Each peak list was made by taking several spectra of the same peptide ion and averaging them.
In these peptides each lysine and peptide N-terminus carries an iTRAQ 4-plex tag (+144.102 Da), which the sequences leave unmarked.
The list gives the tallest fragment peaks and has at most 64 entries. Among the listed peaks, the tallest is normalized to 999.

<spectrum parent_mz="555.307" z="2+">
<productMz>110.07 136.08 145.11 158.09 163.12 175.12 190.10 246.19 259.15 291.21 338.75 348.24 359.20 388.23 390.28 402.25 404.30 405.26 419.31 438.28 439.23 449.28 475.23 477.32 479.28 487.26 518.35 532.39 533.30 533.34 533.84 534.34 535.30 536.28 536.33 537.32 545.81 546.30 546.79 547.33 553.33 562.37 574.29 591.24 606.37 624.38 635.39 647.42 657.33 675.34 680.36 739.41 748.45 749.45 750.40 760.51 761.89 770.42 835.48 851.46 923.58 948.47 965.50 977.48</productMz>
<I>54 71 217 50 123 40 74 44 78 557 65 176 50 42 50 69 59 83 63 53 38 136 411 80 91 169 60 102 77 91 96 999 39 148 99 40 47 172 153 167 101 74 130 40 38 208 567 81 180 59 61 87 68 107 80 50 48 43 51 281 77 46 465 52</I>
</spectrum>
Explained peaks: 175.12 y1 +R, 635.39 y5, 851.46 y7 +TD, 259.15 b1 +N, 475.23 b3 +TD, 574.29 b4 +V, 675.34 b5 +T, 158.09 y1-17, 657.33 b5-18, 770.42 b6-18, 546.30 precursor-18(2+), 546.79 precursor-17(2+), 145.11 whole tag
Proposed sequence: NTDVTIFR
Chance of being right: 99%
Mods: only the fixed ones
Formula: C46[13C]3H80N13[15N]O15
Monoisotopic mass: 1108.5999 Da
Backbone bonds with an ion: 5 of 7
Residues whose order the peaks leave open: T2-D3, I6-F7

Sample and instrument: Material from Plasmodium falciparum was analysed. Precursors were fragmented using HCD.